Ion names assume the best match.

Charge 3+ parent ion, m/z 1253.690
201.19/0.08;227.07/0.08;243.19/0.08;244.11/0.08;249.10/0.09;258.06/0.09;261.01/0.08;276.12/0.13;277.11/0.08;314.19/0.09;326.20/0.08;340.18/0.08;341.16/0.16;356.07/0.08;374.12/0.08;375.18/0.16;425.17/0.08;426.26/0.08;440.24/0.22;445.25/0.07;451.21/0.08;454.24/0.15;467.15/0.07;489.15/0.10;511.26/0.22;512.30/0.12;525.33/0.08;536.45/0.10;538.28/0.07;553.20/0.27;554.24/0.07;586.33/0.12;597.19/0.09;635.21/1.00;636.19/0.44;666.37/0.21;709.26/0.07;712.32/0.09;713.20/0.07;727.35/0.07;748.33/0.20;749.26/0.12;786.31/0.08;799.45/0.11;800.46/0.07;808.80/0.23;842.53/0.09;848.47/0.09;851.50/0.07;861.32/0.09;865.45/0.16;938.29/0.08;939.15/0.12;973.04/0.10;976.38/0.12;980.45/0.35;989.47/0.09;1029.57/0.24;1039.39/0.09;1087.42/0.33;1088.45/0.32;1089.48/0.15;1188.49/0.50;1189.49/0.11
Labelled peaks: 276.12 = y2, 375.18 = y3, 538.28 = y4, 635.21 = y5, 748.33 = y6, 861.32 = y7, 1087.42 = y9, 842.53 = y14 2+, 374.12 = b3, 511.26 = b4, 1029.57 = b9, 865.45 = b15 2+, 989.47 = b17 2+, 258.06 = y2-H2O, 356.07 = b3-H2O, 249.10 = a2, 980.45 = b17-H2O 2+ or b17-NH3 2+, 636.19 = y5 13C, 749.26 = y6 13C
Candidates, best first: {"IYPHPPKPVQDIETLFTVLLNQQPELLPYVEK": 0.99}
PTMs: none
Molecular formula: C178H276N40O49
Calculated monoisotopic mass: 3758.0335 Da
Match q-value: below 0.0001
Protein match: Putative virion structural protein 6 (SPN3US_0062, G5DEF5)
Organism: Salmonella phage
Precursor neutral mass: 3758.048 Da

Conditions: Organism of origin: Salmonella phage SPN3US. The digesting enzyme was trypsin. Instrument used: Orbitrap Fusion Lumos. Fragment m/z values are accurate only to about 0.5.